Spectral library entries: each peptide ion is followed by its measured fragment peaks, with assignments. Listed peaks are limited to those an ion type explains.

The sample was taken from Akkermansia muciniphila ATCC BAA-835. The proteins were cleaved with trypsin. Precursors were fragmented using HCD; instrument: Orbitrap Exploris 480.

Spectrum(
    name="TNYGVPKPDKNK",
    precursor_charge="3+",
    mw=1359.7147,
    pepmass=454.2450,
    peak_mz=[129.102,130.087,136.076,147.113,188.103,198.087,199.072,216.098,261.156,301.170,335.134,341.183,389.251,404.735,405.233,413.743,419.157,463.277,491.789,564.808,573.319,583.321,584.310,601.331,621.828,630.337,729.427,826.477,982.562],
    h=[999,105,235,161,50,50,107,407,101,87,85,78,74,60,112,503,91,76,226,54,260,88,125,772,169,81,52,591,52],
    label=["y1-H2O","y1-NH3","imm Y","y1","a2","b2-H2O","b2-NH3","b2","y2","y5++","internal-NYG","internal-KPD","y3","y7-H2O++","y7-NH3++","y7++","b4-NH3","y8++","y9++","y10-NH3++","y10++","y5-H2O","y5-NH3","y5","y11-NH3++","y11++","y6","y7","y9"]
)
Estimated confidence: 99%

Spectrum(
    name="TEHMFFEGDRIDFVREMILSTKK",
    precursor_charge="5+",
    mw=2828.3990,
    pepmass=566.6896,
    peak_mz=[102.055,104.053,110.071,120.081,129.102,130.086,147.113,275.208,350.150,368.157,376.255,463.288,499.196,520.666,563.287,576.374,636.684,670.645,679.701,714.325,714.658,728.723,729.056,752.020],
    h=[146,221,212,999,703,82,194,114,124,293,127,686,132,71,72,201,426,188,408,319,511,223,335,334],
    label=["imm E","imm M","imm H","imm F","y1-H2O","y1-NH3","y1","y2","b3-H2O","b3","y3","y4","b4","y21^5","prec-NH3^5","y5","y16+++","b16+++","y17+++","b17+++","b17+++ 13C","y18+++","y18+++ 13C","b18+++"]
)
Estimated confidence: 99%

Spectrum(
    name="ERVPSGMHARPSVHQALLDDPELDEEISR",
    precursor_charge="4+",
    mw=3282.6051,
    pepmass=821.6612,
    peak_mz=[101.071,104.052,110.071,175.119,199.107,227.102,262.151,375.236,455.213,504.279,514.597,535.259,544.265,557.283,561.287,580.962,601.781,618.657,633.321,656.351,694.696,702.863,733.036,748.347,765.386,771.392,808.405,817.160,817.411,817.660,817.907,835.425,861.431,870.940,884.442,884.771,927.483,972.467,984.018,984.528,990.472,1041.541,1087.527,1099.058,1202.554,1317.581,1430.664,1543.747],
    h=[69,21,88,32,33,59,40,40,21,42,122,23,287,529,29,999,25,434,135,108,224,119,419,212,46,397,79,27,70,92,78,69,187,86,20,36,93,29,28,42,115,98,536,279,134,236,132,41],
    label=["imm Q","imm M","imm H","y1","internal-PE-CO","internal-PE","y2","y3","internal-DPEL","y4","b14+++","y9-H2O++","y9++","b15+++","b10++","b16+++","y10++","b17+++","y5","b18+++","b19+++","b13++","b20+++","y6","b21+++","b14++","b22+++","prec-H2O++++","prec-H2O++++ 13C","prec-H2O++++ 13C2","prec-H2O++++ 13C3","b15++","y7","b16++","b24+++","b24+++ 13C","b17++","y8-H2O","b18++","b18++ 13C","y8","b19++","y9","b20++","y10","y11","y12","y13"]
)
Estimated confidence: 99%

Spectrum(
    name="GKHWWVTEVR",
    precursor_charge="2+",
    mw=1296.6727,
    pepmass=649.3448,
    peak_mz=[102.055,110.071,159.093,169.098,175.119,186.123,274.187,305.173,323.183,481.265,491.253,504.279,509.261,556.786,603.347,789.427,975.505,1112.563],
    h=[85,455,64,61,267,122,217,208,126,73,63,142,127,653,252,793,999,137],
    label=["imm E","imm H","imm W","b2-NH3","y1","b2","y2","b3-H2O","b3","a4","b4-H2O","y4","b4","y8++","y5","y6","y7","y8"]
)
Estimated confidence: 99%

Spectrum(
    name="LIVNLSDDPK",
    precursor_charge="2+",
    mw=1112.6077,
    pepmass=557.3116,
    peak_mz=[129.102,130.085,147.113,199.181,226.155,227.176,244.166,327.202,341.179,359.192,431.175,440.285,474.220,561.252,674.336,771.352,788.379,870.416,887.448],
    h=[183,36,57,999,81,537,818,84,117,56,63,60,67,213,209,61,505,38,962],
    label=["y1-H2O","y1-NH3","y1","a2","y2-H2O","b2","y2","internal-IVN","y3-H2O","y3","internal-LSDD","b4","y4","y5","y6","y7-NH3","y7","y8-NH3","y8"]
)
Estimated confidence: 99%

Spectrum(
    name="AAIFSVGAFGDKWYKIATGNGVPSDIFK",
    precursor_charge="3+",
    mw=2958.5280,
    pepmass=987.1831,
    peak_mz=[115.087,120.081,129.102,130.086,136.076,143.081,147.113,159.092,233.165,235.108,256.166,261.159,294.181,300.120,348.192,375.240,403.236,407.266,413.203,472.254,490.268,560.272,571.325,699.383,706.378,805.452,862.471,864.465,877.973,878.469,962.512,976.511,981.526,1033.533,1036.526,1039.553,1048.558,1049.534,1113.567,1134.580,1157.612,1167.617,1177.605,1186.116,1205.619,1235.651,1270.641,1279.169,1318.704,1319.707,1350.676,1351.680,1352.706,1513.727,1514.737],
    h=[56,267,470,57,98,95,111,71,91,68,572,66,243,132,66,95,114,124,87,150,119,69,132,63,999,73,130,74,61,98,108,123,95,281,67,56,71,108,66,318,75,80,109,285,344,87,68,125,136,152,65,66,91,59,73],
    label=["a2","imm F","y1-H2O","y1-NH3","imm Y","b2","y1","imm W","internal-IF-CO","internal-FS","b3","internal-IF","y2","internal-PSD","internal-IFS","a4","b4","y3","internal-PSDI","b5-H2O","b5","internal-PSDIF","b6-H2O","b8-H2O","y6","y7","y8","b9","b16++","b16++ 13C","y17++","y9","prec-NH3+++","y10","b11","y19-H2O++","y19++","b20++","y20-NH3++","y11","y21++","b23-NH3++","y22-NH3++","y22++","y12","y23++","y24-NH3++","y24++","y13","y13 13C","b13","b13 13C","y25++","b14","b14 13C"]
)
Estimated confidence: 99%